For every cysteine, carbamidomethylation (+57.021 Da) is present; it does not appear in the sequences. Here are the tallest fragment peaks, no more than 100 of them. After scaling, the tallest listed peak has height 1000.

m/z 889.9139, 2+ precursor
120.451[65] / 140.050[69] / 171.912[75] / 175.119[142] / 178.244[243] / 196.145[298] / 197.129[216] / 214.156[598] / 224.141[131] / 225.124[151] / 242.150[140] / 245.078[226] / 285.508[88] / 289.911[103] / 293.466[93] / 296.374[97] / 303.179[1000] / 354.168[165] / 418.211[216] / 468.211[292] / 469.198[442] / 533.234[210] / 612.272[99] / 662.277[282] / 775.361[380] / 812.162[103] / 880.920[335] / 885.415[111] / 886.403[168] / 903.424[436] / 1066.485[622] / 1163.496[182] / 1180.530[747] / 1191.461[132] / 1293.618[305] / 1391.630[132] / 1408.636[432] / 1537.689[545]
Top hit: QIEDLNYQLEDDQR
Chance of being right: 60%
Not ruled out: QLEDLNYQLEDDQR, probability 40%
Precursor neutral mass: 1777.813 Da
Peak annotations for the first candidate: y1+ (175.12); y2+ (303.18); y3+ (418.21); y4+ (533.23); y5+ (662.28); y6+ (775.36); y7+ (903.42); y8+ (1066.49); y9+ (1180.53); y10+ (1293.62); y11+ (1408.64); y12+ (1537.69); b2+ (242.15); y7-H2O+ (885.42); y7-NH3+ (886.40); y9-NH3+ (1163.50); y11-NH3+ (1391.63); b2-H2O+ (224.14); b2-NH3+ (225.12); b3-NH3+ (354.17); b4-H2O+ (468.21); b4-NH3+ (469.20); a2+ (214.16); p-H2O++ (880.92); internal-ED (245.08)

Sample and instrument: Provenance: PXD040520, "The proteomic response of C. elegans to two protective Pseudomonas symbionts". The sample was sourced from Caenorhabditis elegans. Experimental condition: material: whole body; genotype: wild type; treatment: Pseudomonas lurida MYb11; time: 12 h post L4 (young adult); medium: peptone-free medium plates. The protease here was trypsin. Spectra were recorded on Orbitrap Fusion Lumos using HCD fragmentation.